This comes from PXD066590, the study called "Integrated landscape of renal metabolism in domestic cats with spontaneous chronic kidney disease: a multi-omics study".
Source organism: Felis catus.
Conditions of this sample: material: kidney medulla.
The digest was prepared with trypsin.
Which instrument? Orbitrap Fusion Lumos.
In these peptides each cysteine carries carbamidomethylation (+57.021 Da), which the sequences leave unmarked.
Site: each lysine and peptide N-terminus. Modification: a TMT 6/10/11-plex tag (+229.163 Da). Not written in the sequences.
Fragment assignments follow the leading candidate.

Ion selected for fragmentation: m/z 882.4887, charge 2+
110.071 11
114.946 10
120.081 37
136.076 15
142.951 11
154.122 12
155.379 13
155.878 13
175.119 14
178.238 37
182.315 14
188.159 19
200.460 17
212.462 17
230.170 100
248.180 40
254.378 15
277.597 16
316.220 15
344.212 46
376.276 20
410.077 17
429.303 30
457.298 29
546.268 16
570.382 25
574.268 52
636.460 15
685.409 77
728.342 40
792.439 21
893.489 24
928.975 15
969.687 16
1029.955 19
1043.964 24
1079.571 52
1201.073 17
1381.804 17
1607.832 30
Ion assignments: 376.276 = y1 +K; 792.439 = y5; 893.489 = y6 +T; 1079.571 = y7 +W; 344.212 = b1 +N; 457.298 = b2 +I; 570.382 = b3 +L; 685.409 = b4 +D; 316.220 = a1; 429.303 = a2; 230.170 = tag ion
Top hit: NILDWTSSNQK (very strong, 99%)
Modifications: only the fixed ones | Precursor error: +0.5 ppm | Protein's organism: Felis catus | Neutral mass: 1762.963 Da